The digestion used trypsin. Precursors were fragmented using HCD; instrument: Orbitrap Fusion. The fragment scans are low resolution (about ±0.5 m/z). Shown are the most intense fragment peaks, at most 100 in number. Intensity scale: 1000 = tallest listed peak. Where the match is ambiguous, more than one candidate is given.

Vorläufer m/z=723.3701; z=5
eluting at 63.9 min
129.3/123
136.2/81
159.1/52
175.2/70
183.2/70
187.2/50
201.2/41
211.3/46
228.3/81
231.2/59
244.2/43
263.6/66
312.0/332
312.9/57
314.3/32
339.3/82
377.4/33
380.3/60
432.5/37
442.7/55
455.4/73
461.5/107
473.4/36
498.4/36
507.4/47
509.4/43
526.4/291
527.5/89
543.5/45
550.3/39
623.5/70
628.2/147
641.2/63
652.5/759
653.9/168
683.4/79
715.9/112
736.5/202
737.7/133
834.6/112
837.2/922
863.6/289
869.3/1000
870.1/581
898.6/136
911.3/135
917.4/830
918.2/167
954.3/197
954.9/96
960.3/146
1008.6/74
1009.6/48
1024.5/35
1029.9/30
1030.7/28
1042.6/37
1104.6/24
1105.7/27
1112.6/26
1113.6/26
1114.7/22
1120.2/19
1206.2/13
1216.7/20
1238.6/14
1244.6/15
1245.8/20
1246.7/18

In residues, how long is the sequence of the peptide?
32 residues in total.

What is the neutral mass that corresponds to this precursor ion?
Applying (m/z − 1.00728) × 5 yields 3611.814 Da.

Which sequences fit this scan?
KVQVAPLQGSPPLSHDDRGFEVIEEFDGRSFR
How sure: 99%
Other possibilities: none close

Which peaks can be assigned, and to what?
[(175.2, "y1"), (507.4, "y8++"), (653.9, "y16+++"), (869.3, "y22+++"), (898.6, "y23+++"), (917.4, "y24+++"), (228.3, "b2"), (455.4, "b4"), (526.4, "b5"), (623.5, "b6"), (736.5, "b7"), (461.5, "b9++"), (1008.6, "b10"), (1105.7, "b11"), (911.3, "y24-H2O+++"), (211.3, "b2-NH3"), (339.3, "b3-NH3"), (509.4, "b5-NH3"), (312.0, "y5++ or b6++"), (954.9, "b18-H2O++ or b18-NH3++"), (527.5, "b5 13C"), (1009.6, "b10 13C")]

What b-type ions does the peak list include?
b2, b4, b5, b6, b7, b9, b10 and b11.

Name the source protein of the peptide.
Tight junction protein 2 (Tjp2, Q9Z0U1), residues 98 to 129.

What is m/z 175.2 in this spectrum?
The ion observed at m/z 175.2 is y1. It represents the last residue (R), charge 1+.

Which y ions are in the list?
y1, y8, y16, y22, y23 and y24.